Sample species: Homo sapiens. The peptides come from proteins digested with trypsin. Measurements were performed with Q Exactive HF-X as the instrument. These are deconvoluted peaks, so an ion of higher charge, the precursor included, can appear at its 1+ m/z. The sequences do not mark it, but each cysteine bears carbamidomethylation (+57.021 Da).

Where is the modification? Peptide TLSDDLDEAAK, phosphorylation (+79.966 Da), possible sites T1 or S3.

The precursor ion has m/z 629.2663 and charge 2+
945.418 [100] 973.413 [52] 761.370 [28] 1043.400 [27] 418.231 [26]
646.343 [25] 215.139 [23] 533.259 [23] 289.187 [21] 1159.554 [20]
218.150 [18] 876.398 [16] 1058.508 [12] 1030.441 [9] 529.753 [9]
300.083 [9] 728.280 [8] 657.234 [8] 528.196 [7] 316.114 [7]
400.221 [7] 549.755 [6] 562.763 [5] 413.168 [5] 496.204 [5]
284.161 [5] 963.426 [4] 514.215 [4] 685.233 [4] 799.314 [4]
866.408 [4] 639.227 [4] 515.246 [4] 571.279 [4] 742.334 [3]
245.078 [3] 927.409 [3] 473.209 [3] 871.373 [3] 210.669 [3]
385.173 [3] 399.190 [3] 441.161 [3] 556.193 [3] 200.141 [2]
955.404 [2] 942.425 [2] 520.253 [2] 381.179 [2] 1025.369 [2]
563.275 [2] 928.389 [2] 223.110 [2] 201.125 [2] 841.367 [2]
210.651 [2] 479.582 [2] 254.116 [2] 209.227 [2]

A modification at S3 accounts for b2 at 215.139 and y9 at 1043.400, whereas one at T1 does not. TLS[Phospho]DDLDEAAK, modified at S3.

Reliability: confident, 99%
Ion assignments: y2-H2O = 200.141, y2-NH3 = 201.125, b2 = 215.139, y2 = 218.150, int(DE) = 245.078, b3-H3PO4 = 284.161, y3 = 289.187, int(DEA) = 316.114, b4-H3PO4 = 399.190, y4-H2O = 400.221, y4 = 418.231, y9-H3PO4^2+ = 473.209, b5-H3PO4 = 514.215, y5-H2O = 515.246, y10-H3PO4^2+ = 529.753, y5 = 533.259, y6 = 646.343, b7-H3PO4 = 742.334, y7 = 761.370, b8-H3PO4 = 871.373, y8 = 876.398, y9-H3PO4 = 945.418, y9 = 1043.400, y10-H3PO4 = 1058.508